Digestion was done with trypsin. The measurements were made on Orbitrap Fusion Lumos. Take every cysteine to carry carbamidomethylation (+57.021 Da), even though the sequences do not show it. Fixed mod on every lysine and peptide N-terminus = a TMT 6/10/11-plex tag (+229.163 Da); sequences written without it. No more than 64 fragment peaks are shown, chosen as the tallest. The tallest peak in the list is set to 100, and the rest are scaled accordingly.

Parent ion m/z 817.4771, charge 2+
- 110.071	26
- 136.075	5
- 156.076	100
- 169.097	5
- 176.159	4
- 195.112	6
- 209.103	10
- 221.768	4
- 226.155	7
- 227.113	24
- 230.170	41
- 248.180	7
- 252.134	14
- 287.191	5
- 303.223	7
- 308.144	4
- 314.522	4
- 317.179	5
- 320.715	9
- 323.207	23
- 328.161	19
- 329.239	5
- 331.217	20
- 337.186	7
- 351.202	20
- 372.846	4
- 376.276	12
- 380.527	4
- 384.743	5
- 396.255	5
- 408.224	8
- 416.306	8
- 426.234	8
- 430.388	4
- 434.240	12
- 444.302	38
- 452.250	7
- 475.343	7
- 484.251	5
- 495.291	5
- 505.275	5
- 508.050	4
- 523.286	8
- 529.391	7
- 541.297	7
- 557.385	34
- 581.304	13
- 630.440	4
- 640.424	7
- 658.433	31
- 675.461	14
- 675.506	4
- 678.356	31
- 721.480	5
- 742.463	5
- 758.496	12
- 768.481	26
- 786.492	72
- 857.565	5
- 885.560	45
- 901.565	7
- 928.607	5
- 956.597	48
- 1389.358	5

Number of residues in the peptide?
Peptide length = 14 residues.

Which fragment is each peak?
156.076 y1; 227.113 y2; 328.161 y3; 484.251 y5; 581.304 y6; 678.356 y7; 331.217 b1; 444.302 b2; 557.385 b3; 658.433 b4; 786.492 b5; 885.560 b6; 956.597 b7; 209.103 y2-18; 640.424 b4-18; 768.481 b5-18; 303.223 a1; 416.306 a2; 529.391 a3; 630.440 a4; 758.496 a5; 857.565 a6; 928.607 a7; 169.097 int(AP); 195.112 int(PP); 252.134 int(PPG); 351.202 int(PPGV); 426.234 int(PGVTA); 452.250 int(PPGVT); 523.286 int(PPGVTA); 110.071 imm. H; 230.170 cleaved tag

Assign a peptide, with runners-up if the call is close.
TLLTQVAPPGVTAH
Confidence: very strong, 99%

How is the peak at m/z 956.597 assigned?
m/z 956.597 is due to b7, that is, the first 7 residues (TLLTQVA), charge 1+.

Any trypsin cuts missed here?
No missed sites.